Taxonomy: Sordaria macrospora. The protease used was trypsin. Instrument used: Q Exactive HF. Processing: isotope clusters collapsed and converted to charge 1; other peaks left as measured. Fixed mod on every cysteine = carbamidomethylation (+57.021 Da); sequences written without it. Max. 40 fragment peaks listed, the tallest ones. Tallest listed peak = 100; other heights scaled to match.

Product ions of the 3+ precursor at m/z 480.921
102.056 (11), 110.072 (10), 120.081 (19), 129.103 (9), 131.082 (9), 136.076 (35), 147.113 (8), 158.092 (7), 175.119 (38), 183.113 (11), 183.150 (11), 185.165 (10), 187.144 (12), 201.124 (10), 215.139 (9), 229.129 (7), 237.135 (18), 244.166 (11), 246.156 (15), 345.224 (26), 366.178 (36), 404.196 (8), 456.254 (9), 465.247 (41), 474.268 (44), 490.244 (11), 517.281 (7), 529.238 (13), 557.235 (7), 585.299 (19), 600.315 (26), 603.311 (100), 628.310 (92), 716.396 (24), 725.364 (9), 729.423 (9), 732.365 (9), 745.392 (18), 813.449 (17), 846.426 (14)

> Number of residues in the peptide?
It has 12 residues.

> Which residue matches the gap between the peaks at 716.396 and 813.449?
Measured gap 97.053 versus residue mass 97.053: a match to proline (P).

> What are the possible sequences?
VHEVYPLEEVAR
How sure: 0.99
Other candidates: none in contention

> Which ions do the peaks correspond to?
* 175.119 = y1
* 246.156 = y2
* 345.224 = y3
* 474.268 = y4
* 603.311 = y5
* 716.396 = y6
* 813.449 = y7
* 237.135 = b2
* 366.178 = b3
* 465.247 = b4
* 628.310 = b5
* 725.364 = b6
* 158.092 = y1-NH3
* 229.129 = y2-NH3
* 456.254 = y4-H2O
* 585.299 = y5-H2O
* 600.315 = a5
* 529.238 = HEVY internal
* 102.056 = imm. E
* 110.072 = imm. H
* 136.076 = imm. Y

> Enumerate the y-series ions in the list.
y1, y2, y3, y4, y5, y6 and y7.

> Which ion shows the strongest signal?
That's y5 at m/z 603.311, in other words the last 5 residues (EEVAR), charge 1+.